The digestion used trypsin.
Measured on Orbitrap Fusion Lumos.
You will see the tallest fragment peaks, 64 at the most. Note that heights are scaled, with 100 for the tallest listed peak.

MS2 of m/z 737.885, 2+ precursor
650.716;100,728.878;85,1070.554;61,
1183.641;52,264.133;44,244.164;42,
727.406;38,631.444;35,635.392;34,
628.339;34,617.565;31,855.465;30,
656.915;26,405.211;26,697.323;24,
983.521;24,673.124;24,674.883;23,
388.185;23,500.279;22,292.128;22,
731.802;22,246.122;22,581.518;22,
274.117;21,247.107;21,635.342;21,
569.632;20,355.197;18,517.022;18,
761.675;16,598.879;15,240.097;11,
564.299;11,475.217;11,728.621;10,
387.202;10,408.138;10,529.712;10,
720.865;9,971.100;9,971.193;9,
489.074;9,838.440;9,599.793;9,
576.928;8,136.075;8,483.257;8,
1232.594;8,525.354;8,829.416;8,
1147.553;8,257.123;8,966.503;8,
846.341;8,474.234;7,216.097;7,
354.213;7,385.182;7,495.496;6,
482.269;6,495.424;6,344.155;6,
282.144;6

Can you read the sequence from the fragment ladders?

From precursor m/z 737.885 and charge 2+, the neutral mass comes to 1473.755 Da.

y ladder as read from the C-terminus, with water plus a proton (19.018) as the base:
y2 244.164: +225.146 = a gap that fits K + P (order open)
y4 500.279: +256.115 = perhaps Q + Q
y5 628.339: +128.060 = Q
y6 727.406: +99.067 = V
y7 855.465: +128.059 = Q
y8 983.521: +128.056 = Q
y9 1070.554: +87.033 = S
y10 1183.641: +113.087 = L/I
Step from the last y ion to MH+: 291.12 = a gap that fits Q + Y (order open)

b ladder from the N-terminus, baseline proton = 1.007:
b2 292.128: +291.121 = a gap that fits Q + Y (order open)
b3 405.211: +113.083 = L/I

From these steps alone: <gap 291.121>LSQQVQ<gap 256.115><gap 225.146>. Read L as L or I.

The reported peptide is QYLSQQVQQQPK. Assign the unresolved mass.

The gap of 291.121 is QY, calculated 291.122.
The gap of 256.115 is QQ, calculated 256.117.
The gap of 225.146 is PK, calculated 225.148.
Calculated mass 1473.758 Da; observed 1473.755 Da.

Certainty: high
What each peak is: 136.075 is imm Y; 216.097 is SQ internal; 244.164 is y2; 257.123 is QQ internal; 264.133 is a2; 274.117 is b2-H2O; 292.128 is b2; 344.155 is SQQ internal; 354.213 is y3-H2O; 355.197 is y3-NH3; 385.182 is QQQ internal; 387.202 is b3-H2O; 388.185 is b3-NH3; 405.211 is b3; 474.234 is b4-H2O; 475.217 is b4-NH3; 482.269 is y4-H2O; 483.257 is y4-NH3; 500.279 is y4; 628.339 is y5; 727.406 is y6; 728.878 is parent-H2O++; 829.416 is b7-H2O; 838.440 is y7-NH3; 855.465 is y7; 966.503 is y8-NH3; 983.521 is y8; 1070.554 is y9; 1183.641 is y10